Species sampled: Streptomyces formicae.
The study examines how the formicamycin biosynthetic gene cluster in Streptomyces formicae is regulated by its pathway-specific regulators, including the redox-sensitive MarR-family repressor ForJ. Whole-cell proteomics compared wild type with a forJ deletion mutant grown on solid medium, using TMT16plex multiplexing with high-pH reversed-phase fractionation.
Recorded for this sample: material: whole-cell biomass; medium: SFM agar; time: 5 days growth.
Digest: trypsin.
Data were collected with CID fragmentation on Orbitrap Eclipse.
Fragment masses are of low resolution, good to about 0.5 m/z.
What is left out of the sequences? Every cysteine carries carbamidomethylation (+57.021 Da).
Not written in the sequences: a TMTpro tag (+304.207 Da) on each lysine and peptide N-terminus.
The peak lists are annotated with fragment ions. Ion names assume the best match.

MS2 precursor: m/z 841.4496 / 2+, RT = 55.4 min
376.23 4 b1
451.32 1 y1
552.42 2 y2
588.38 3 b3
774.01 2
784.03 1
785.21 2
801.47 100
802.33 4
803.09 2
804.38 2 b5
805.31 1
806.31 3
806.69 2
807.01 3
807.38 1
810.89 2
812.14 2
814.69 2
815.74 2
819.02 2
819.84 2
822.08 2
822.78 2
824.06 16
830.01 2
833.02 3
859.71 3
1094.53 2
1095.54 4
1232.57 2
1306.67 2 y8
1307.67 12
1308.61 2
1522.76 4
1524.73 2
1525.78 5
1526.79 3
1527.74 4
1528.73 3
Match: APDSEYYTK, 0.90
Theoretical neutral mass: 1680.8856 Da
Mass error: -0.6 ppm
Share of listed intensity explained: 7%
Cleavages seen: 5 of 8